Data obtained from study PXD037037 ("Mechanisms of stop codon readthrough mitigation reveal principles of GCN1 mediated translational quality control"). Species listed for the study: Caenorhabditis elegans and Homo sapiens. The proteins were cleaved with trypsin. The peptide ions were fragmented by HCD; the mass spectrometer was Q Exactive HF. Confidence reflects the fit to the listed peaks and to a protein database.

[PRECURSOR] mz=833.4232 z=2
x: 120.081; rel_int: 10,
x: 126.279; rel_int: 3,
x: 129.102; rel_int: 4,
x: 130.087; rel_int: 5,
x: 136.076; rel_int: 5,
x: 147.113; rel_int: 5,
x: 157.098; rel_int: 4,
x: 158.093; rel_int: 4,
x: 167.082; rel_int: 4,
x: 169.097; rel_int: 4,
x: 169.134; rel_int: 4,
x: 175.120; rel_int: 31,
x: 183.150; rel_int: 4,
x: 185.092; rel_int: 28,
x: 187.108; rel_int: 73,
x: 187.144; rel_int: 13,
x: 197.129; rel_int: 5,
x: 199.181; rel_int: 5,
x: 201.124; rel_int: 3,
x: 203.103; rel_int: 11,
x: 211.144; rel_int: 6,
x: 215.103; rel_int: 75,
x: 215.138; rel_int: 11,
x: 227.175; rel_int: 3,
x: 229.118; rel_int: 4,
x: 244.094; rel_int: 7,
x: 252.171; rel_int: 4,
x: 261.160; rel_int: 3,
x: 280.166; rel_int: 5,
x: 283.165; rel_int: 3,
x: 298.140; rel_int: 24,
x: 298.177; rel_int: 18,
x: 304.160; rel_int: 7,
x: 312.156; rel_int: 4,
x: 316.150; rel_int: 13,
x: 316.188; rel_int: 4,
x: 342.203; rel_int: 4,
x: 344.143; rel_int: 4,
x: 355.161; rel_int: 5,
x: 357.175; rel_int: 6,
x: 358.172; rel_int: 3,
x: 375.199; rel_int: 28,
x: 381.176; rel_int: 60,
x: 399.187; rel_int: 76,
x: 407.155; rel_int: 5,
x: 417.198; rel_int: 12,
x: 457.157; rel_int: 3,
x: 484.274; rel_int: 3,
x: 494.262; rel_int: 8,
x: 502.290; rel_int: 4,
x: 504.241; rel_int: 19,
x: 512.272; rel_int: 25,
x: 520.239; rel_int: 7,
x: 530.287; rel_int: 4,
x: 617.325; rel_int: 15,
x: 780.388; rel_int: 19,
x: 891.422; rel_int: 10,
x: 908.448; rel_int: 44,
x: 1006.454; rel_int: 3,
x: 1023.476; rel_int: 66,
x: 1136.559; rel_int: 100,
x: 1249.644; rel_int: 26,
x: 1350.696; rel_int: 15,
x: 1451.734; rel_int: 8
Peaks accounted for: immonium Y (136.08), y_1-NH3 (158.09), y_1 (175.12), int. TT-H2O (185.09), a_2 (187.11), int. TI-CO (187.14), int. TI-H2O (197.13), int. II-CO (199.18), int. VT (201.12), int. TT (203.10), b_2 (215.10), int. TI (215.14), int. II (227.18), int. ID (229.12), int. DQ (244.09), b_3-H2O (298.14), int. TTI-H2O (298.18), y_2 (304.16), b_3 (316.15), int. TTI (316.19), int. IID (342.20), int. IDQ (357.18), y_3-NH3 (358.17), y_3 (375.20), b_4-H2O (399.19), int. DQY (407.16), b_4 (417.20), a_5 (502.29), y_4 (504.24), b_5-H2O (512.27), int. IDQY (520.24), b_5 (530.29), y_5 (617.33), y_6 (780.39), y_7-NH3 (891.42), y_7 (908.45), y_8-NH3 (1006.45), y_8 (1023.48), y_9 (1136.56), y_10 (1249.64), y_11 (1350.70), y_12 (1451.73)
Matches:
1. DVTTIIDQYIEAER (confidence 99%)
PTMs: none | Chemical formula: C72H116N18O27 | Theoretical neutral mass: 1664.8257 Da | Mass error: +3.7 ppm | Intensity explained: 84% | Precursor neutral mass: 1664.832 Da | Stretches of unproven order: D1-V2